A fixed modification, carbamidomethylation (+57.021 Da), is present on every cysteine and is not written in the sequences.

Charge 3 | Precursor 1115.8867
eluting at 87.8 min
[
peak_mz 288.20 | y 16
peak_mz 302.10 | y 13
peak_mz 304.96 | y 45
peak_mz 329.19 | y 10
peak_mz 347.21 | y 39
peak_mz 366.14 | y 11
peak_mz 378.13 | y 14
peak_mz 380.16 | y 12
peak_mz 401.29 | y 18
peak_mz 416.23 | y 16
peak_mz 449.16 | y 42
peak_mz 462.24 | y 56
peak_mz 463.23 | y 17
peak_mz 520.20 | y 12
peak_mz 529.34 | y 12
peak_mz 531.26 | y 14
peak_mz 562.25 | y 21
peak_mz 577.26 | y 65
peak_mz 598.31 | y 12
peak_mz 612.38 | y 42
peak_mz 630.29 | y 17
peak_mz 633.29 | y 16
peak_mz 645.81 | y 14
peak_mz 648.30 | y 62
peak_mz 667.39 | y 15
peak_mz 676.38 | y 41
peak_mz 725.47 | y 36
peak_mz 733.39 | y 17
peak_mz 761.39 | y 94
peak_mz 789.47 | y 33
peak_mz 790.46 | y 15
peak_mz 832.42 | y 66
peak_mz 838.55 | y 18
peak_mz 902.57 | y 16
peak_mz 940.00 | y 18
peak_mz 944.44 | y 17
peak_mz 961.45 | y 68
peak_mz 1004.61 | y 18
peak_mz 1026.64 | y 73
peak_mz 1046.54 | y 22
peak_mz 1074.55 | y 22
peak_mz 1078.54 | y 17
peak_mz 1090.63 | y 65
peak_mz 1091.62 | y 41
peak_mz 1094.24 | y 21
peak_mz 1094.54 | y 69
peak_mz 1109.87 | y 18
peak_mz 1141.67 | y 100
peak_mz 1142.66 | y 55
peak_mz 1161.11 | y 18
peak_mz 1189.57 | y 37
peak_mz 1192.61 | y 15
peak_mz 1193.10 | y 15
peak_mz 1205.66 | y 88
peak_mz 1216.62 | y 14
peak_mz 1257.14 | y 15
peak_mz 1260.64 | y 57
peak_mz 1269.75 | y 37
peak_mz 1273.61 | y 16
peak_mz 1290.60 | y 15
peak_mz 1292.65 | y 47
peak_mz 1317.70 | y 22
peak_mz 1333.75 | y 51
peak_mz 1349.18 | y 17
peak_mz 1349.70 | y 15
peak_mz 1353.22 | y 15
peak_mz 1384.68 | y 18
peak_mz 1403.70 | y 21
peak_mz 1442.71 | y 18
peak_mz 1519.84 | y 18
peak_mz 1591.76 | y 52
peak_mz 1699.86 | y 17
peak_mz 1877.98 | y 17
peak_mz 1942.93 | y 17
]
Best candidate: KAFDDAIAELDTLNEDSYKDSTLIM[Oxidation]QLLR with an M+1 precursor, 60%; or KAFDDAIAELDTLN[Deamidated]EDSYKDSTLIM[Oxidation]QLLR, 15%; or none of these, 25%
Assignments (first sequence):
- 288.20: y2
- 302.10: DDA internal
- 329.19: b3-H2O
- 347.21: b3
- 378.13: FDD internal
- 401.29: y3
- 449.16: AFDD internal
- 462.24: b4
- 529.34: y4
- 577.26: b5
- 612.38: y5-CH4SO
- 630.29: b6-H2O
- 645.81: b12^2
- 648.30: b6
- 667.39: y11^2
- 676.38: y5
- 725.47: y6-CH4SO
- 733.39: a7
- 761.39: b7
- 789.47: y6
- 832.42: b8
- 838.55: y7-CH4SO
- 902.57: y7
- 944.44: b9-NH3
- 961.45: b9
- 1074.55: b10
- 1078.54: y18^2
- 1090.63: y9
- 1109.87: parent-NH3^3
- 1189.57: b11
- 1192.61: y20^2
- 1205.66: y10
- 1257.14: y21^2
- 1269.75: y11-CH4SO
- 1273.61: b12-NH3
- 1290.60: b12
- 1292.65: y22^2
- 1333.75: y11
- 1349.18: y23^2
- 1384.68: y24^2
- 1403.70: b13

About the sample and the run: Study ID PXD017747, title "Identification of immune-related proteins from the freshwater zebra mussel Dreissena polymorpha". The sample was prepared from Dreissena polymorpha. Digestion of the proteins employed trypsin. Instrument | Q Exactive HF.